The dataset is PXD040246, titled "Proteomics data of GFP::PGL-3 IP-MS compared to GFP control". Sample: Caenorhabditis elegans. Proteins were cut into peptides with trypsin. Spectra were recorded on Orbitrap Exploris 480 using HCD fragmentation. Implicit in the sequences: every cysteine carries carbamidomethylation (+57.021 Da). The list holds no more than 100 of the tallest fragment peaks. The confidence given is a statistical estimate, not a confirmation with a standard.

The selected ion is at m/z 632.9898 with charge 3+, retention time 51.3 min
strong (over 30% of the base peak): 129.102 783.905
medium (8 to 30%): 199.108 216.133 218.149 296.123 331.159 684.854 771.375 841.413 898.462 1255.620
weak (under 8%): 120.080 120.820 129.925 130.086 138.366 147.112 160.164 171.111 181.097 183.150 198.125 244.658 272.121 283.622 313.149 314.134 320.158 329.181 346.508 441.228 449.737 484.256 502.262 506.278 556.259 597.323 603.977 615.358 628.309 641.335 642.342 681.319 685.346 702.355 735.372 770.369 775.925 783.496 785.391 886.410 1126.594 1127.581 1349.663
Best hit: SKDPTIEDIKEFFEAK [99%]
Modified residues: none
Calculated monoisotopic mass: 1895.9517 Da
Precursor mass error: -2.2 ppm
Cleavages seen: 14 of 15
Source protein: UDP-Glucose Glycoprotein glucosylTransferase (uggt-1, Q9GPA0)
Precursor neutral mass: 1895.948 Da
Stretches of unproven order: F13-E14
Assignments: y1 (147.112), y2 (218.149), y5 (641.335), y6 (770.369), y7 (898.462), y7++ (449.737), y8++ (506.278), y10 (1255.620), y10++ (628.309), y11++ (684.854), y12++ (735.372), y13++ (783.905), y14++ (841.413), y15+++ (603.977), b2 (216.133), b3 (331.159), b6 (642.342), b7 (771.375), b8 (886.410), b10 (1127.581), b12++ (702.355), y1-H2O (129.102), y1-NH3 (130.086), y3-H2O (329.181), y7-NH3++ (441.228), b2-H2O (198.125), b2-NH3 (199.108), b3-H2O (313.149), b3-NH3 (314.134), int PTIED (556.259), immonium F (120.080)